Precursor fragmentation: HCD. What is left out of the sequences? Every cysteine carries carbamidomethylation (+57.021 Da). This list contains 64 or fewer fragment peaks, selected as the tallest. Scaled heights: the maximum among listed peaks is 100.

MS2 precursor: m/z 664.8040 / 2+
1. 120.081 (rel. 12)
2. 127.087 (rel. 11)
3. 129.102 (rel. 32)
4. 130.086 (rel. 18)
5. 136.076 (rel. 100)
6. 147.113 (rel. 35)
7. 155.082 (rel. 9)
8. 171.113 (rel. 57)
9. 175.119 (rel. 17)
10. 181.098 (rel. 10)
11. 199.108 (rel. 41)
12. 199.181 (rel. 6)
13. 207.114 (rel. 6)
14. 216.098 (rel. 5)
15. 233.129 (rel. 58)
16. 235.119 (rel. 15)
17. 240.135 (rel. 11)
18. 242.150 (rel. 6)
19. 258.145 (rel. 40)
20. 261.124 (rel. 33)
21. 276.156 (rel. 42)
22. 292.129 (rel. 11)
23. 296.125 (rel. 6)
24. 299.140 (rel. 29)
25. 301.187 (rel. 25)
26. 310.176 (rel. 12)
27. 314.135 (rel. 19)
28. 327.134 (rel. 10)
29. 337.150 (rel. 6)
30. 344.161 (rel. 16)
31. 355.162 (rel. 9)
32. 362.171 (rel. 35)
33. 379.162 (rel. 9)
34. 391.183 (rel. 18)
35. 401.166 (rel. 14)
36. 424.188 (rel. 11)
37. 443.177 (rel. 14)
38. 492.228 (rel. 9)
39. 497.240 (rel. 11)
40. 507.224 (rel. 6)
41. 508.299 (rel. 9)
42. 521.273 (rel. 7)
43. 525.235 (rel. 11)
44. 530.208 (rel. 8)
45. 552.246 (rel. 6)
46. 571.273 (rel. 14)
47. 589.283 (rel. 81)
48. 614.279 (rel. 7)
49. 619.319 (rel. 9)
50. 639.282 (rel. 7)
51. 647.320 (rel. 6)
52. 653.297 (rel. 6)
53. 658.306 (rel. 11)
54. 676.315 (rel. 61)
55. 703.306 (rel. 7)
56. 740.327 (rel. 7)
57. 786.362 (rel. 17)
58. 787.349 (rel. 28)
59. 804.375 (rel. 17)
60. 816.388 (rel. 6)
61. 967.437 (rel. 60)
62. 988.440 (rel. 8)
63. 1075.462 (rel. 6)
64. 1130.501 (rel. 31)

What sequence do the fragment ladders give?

The precursor sits at m/z 664.8040 with charge 2+, so the neutral mass is 1327.593 Da.

y series (read from the C-terminus; start 19.018, water plus a proton):
y1 147.113: +128.095 = K
y2 276.156: +129.043 = E
y3 391.183: +115.027 = D
y4 492.228: +101.045 = T
y5 589.283: +97.055 = P
y6 676.315: +87.032 = S
y7 804.375: +128.060 = Q
y8 967.437: +163.062 = Y
y9 1130.501: +163.064 = Y
Between the last y ion and the whole peptide (MH+): 198.10 = a gap consistent with P + T

b fragments, read from the N-terminus, starting with one proton (1.007):
b2 199.108: +198.101 = a gap consistent with P + T
b3 362.171: +163.063 = Y
b4 525.235: +163.064 = Y
b5 653.297: +128.062 = Q
b6 740.327: +87.030 = S

These singly charged ions give only part of the sequence: <gap 198.101>YYQSPTDEK.

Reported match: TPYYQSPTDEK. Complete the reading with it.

198.101 Da is TP, whose residues add up to 198.100.
Its calculated mass is 1327.593 Da, and the precursor gives 1327.593.

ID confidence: 99%
What each peak is: y1+ at 147.113, y2+ at 276.156, y3+ at 391.183, y4+ at 492.228, y5+ at 589.283, y6+ at 676.315, y7+ at 804.375, y8+ at 967.437, y9+ at 1130.501, y10++ at 614.279, b2+ at 199.108, b3+ at 362.171, b4+ at 525.235, b5+ at 653.297, b6+ at 740.327, y1-H2O+ at 129.102, y1-NH3+ at 130.086, y2-H2O+ at 258.145, y5-H2O+ at 571.273, y6-H2O+ at 658.306, y7-H2O+ at 786.362, y7-NH3+ at 787.349, b2-H2O+ at 181.098, b3-H2O+ at 344.161, b4-H2O+ at 507.224, a2+ at 171.113, a4+ at 497.240, internal QS at 216.098, internal PY-CO at 233.129, internal PY at 261.124, internal YQ at 292.129, internal PTD-H2O at 296.125, internal YY-CO at 299.140, internal PTD at 314.135, internal YY at 327.134, internal YQS at 379.162, internal SPTD at 401.166, internal PYY at 424.188, internal PTDE at 443.177, internal PYYQ at 552.246, internal PYYQS at 639.282, immonium Y at 136.076